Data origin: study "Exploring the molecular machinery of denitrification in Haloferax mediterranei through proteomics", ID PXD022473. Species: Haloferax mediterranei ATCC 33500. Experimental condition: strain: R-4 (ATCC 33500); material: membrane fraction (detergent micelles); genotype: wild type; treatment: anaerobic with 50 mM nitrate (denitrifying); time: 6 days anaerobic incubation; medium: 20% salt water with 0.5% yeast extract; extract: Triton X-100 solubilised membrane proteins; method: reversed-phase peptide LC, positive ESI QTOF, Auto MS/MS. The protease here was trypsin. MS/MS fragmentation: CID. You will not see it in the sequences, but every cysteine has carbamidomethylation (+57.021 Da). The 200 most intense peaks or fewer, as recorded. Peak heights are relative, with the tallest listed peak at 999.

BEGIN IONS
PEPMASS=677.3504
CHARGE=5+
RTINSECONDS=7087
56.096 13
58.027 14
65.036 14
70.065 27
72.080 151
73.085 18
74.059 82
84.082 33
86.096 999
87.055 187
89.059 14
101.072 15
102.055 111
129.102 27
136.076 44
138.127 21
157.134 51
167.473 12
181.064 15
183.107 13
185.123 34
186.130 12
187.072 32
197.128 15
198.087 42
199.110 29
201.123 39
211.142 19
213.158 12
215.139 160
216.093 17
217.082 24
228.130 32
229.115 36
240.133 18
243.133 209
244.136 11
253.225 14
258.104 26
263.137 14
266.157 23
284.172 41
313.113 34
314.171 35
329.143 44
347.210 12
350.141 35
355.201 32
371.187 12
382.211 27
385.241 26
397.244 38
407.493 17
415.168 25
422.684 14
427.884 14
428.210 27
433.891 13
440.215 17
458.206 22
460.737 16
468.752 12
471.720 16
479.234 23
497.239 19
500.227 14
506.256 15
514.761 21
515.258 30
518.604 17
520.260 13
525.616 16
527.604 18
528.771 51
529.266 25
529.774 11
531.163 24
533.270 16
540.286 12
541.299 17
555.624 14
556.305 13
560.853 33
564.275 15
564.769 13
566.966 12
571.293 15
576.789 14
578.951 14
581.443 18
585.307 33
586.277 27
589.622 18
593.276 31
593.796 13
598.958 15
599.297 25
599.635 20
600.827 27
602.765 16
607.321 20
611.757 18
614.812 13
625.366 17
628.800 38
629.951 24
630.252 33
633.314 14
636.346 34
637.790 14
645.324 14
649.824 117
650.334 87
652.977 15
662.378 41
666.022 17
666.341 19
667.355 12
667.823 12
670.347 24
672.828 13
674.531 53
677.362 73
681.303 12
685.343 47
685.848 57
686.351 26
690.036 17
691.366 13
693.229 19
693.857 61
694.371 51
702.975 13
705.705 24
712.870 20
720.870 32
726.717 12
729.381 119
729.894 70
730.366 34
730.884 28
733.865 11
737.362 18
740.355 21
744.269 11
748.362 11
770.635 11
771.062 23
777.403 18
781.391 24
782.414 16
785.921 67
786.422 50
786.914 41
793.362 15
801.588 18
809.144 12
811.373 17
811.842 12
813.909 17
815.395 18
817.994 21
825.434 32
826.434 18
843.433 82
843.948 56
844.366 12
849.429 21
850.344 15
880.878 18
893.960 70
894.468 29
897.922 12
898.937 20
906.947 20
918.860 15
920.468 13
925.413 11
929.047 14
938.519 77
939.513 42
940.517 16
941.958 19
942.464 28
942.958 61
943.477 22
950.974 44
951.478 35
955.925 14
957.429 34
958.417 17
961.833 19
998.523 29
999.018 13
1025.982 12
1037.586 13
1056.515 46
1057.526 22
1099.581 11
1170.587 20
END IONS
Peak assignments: 72.080 [imm V], 74.059 [y1 2+], 86.096 [imm L/I], 87.055 [imm N], 101.072 [imm Q], 102.055 [imm E], 129.102 [y1-H2O], 136.076 [imm Y], 187.072 [int AD], 213.158 [int VI], 215.139 [a2], 217.082 [int TD], 243.133 [b2], 244.136 [b2 isotope], 263.137 [int YV], 284.172 [y2], 314.171 [int IEA], 329.143 [int AEQ], 428.210 [int AEQV], 479.234 [b8 2+], 520.260 [b9-NH3 2+], 528.771 [b9 2+], 576.789 [b10-NH3 2+], 585.307 [b10 2+], 600.827 [y9 2+], 636.346 [y10 2+], 649.824 [b11 2+], 662.378 [y5], 685.343 [b12 2+], 685.848 [b12 2+ isotope], 686.351 [b12 2+ 2nd isotope], 693.857 [y11 2+], 720.870 [y12-NH3 2+], 729.381 [y12 2+], 777.403 [y13-NH3 2+], 785.921 [y13 2+], 786.422 [y13 2+ isotope], 811.373 [b7-H2O], 825.434 [y6], 826.434 [y6 isotope], 843.433 [y14 2+], 849.429 [b15 2+], 893.960 [y15 2+], 894.468 [y15 2+ isotope], 897.922 [b16-H2O 2+], 906.947 [b16 2+], 938.519 [y7], 941.958 [y16-H2O 2+], 942.464 [y16-NH3 2+], 942.958 [y16-NH3 2+ isotope], 950.974 [y16 2+], 951.478 [y16 2+ isotope], 998.523 [y17-H2O 2+], 999.018 [y17-H2O 2+ isotope], 1037.586 [y8], 1056.515 [b9], 1057.526 [b9 isotope]
Match: LEEEKAEQVIEALNTDLADAYVLYHQLHK 0.99
PTMs: none | Formula: C151H236N38O50 | Calculated monoisotopic mass: 3381.7093 Da | Error: +1.9 ppm | Cleavages seen: 20 of 28 | Source protein: DNA polymerase III subunit beta (dps, I3R581) | Location: 21-49 | Taxon: Haloferax mediterranei | Residues the ladder does not order: L1-E2, E3-Q8, H25-L27